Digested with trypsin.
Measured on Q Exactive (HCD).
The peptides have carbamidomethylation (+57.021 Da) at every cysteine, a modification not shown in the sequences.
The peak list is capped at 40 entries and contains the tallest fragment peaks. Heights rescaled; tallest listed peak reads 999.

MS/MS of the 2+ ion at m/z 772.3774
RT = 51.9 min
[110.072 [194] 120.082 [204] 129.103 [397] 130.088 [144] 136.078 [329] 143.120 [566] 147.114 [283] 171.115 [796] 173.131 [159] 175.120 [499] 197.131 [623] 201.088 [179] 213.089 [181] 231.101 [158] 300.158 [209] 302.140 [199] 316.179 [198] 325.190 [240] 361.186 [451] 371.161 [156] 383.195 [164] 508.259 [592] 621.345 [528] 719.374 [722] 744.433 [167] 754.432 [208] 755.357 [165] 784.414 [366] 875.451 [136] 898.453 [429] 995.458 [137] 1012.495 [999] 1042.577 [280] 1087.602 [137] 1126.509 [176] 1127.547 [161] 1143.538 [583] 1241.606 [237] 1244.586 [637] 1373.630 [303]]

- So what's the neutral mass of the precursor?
  1542.740 Da = 2 × (m/z − 1.00728).

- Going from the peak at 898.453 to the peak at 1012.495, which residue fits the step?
  Spacing 114.042 -> asparagine (N), residue mass 114.043.

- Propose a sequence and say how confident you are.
  VAETMNNYLFGER, 0.99

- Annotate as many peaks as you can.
  120.082 -> immonium F; 136.078 -> immonium Y; 143.120 -> a2+; 171.115 -> b2+; 175.120 -> y1+; 201.088 -> int(AE); 213.089 -> int(ET-H2O); 231.101 -> int(ET); 300.158 -> b3+; 302.140 -> int(AET); 361.186 -> y3+; 383.195 -> b4-H2O+; 508.259 -> y4+; 621.345 -> y5+; 784.414 -> y6+; 898.453 -> y7+; 1012.495 -> y8+; 1126.509 -> y9-NH3+; 1143.538 -> y9+; 1244.586 -> y10+; 1373.630 -> y11+

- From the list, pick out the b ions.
  b2 and b3.

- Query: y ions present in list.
  y1, y3, y4, y5, y6, y7, y8, y9, y10 and y11.